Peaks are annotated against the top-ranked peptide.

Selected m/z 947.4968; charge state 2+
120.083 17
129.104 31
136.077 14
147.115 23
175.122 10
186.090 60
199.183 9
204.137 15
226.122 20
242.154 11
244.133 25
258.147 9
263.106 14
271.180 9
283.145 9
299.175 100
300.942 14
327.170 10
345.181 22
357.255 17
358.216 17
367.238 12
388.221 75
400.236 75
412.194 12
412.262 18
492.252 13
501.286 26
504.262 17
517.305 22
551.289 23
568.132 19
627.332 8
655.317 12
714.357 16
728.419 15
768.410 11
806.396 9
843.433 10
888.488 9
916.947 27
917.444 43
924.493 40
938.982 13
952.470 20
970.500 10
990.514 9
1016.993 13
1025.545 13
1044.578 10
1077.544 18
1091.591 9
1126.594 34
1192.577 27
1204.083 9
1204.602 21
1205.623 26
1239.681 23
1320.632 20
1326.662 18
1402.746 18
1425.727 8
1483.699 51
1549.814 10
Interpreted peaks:
- y1, 147.115
- y2, 204.137
- y4, 388.221
- y5, 551.289
- y6, 714.357
- y8, 924.493
- y9, 1025.545
- y10, 1126.594
- y11, 1239.681
- y12, 1402.746
- y13, 1549.814
- b2, 244.133
- b3, 345.181
- b4, 492.252
- b5, 655.317
- b6, 768.410
- b8, 970.500
- y1-H2O, 129.104
- b2-H2O, 226.122
- b3-H2O, 327.170
- parent-NH3(2+), 938.982
- internal-TFY, 412.194
- F immonium, 120.083
- Y immonium, 136.077
Candidates, best first:
- DKTFYITTPIYYPSGK 99%
Formula: C91H132N18O26
Calculated mass: 1892.9560 Da
Mass error: +12.2 ppm
Intensity explained: 37%
Bond coverage: 12 of 15
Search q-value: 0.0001
Stretches of unproven order: D1-K2, P9-I10, P13-S14

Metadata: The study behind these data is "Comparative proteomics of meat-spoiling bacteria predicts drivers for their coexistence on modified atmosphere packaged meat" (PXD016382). Conditions of this sample: material: bacterial cells; medium: meat simulation medium; time: exponential growth phase. enzyme=trypsin. Spectra from Q Exactive HF-X, fragmentation method HCD.